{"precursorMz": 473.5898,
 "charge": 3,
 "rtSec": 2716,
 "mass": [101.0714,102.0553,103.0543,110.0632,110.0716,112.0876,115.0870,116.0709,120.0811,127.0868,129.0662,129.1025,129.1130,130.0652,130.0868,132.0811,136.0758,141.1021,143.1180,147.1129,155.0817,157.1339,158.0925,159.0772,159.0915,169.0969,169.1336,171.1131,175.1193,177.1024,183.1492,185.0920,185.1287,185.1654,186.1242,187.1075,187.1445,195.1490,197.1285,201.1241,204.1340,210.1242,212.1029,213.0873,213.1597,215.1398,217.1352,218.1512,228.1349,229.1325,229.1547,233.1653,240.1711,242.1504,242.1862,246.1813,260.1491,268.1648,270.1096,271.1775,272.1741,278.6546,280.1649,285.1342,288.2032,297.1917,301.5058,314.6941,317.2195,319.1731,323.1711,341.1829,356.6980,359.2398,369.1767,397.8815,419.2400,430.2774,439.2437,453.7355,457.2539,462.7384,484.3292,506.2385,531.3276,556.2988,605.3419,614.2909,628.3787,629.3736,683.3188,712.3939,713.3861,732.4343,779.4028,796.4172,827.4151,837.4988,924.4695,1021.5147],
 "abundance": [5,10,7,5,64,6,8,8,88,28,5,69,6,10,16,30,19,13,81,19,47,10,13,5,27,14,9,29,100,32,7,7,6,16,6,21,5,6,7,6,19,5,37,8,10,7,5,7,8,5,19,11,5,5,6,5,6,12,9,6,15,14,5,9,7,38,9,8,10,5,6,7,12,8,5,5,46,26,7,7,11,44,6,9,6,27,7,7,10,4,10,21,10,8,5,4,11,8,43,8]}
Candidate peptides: {"GIGPGLPDGVHPFR": 0.50, "GLGPGLPDGVHPFR": 0.50}
Observed mass: 1417.748 Da
Fragment assignments, taking the likeliest candidate:
175.12: y1
120.08: imm(F)
143.12: a2
110.07: imm(H)
419.24: y3
462.74: y8++
924.47: y8
212.10: GPG internal
171.11: b2
556.30: y4
712.39: y6
278.65: y4++
158.09: y1-NH3
356.70: y6++
268.16: IGP internal
827.42: y7
506.24: PDGVH internal
270.11: PDG internal
228.13: b3
453.74: y8-H2O++
129.11: imm(R)
112.09: imm(R-NH3)
369.18: PDGV internal
210.12: y3++
397.88: y11+++

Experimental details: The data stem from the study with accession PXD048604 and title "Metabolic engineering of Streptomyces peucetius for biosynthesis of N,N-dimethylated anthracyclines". Origin (species): Streptomyces peucetius subsp. caesius. The proteins had been digested by trypsin. Spectra were acquired by HCD fragmentation; the instrument was Q Exactive HF.